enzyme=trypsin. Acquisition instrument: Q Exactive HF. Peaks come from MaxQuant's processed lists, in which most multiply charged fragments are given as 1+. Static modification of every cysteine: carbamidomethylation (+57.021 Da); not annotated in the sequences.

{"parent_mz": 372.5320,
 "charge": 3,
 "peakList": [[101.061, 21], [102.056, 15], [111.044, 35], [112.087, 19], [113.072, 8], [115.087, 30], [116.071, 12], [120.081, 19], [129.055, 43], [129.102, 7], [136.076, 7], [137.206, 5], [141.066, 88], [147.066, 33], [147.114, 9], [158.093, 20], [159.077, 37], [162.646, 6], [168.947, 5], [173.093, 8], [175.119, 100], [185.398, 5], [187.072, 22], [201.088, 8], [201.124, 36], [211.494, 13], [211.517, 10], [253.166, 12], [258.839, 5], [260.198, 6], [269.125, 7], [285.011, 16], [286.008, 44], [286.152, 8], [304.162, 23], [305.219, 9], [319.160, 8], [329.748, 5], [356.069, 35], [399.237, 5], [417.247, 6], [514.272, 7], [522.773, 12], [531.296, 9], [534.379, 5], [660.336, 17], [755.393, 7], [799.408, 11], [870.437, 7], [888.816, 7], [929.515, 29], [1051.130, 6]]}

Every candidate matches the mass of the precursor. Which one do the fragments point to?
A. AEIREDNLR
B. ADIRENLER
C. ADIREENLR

B, that is, ADIRENLER. Matching the b and y ions to the spectrum gives 3 for A, 8 for B and 6 for C.

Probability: 99%
Annotated peaks:
| m/z | ion |
|---|---|
| 102.056 | immonium E |
| 112.087 | immonium R-17 |
| 158.093 | y1-17 |
| 159.077 | a2 |
| 175.119 | y1 |
| 187.072 | b2 |
| 286.152 | y2-18 |
| 304.162 | y2 |
| 399.237 | y3-18 |
| 417.247 | y3 |
| 514.272 | y4-17 |
| 522.773 | y8^2+ |
| 531.296 | y4 |
| 660.336 | y5 |
| 799.408 | y6-17 |
| 929.515 | y7 |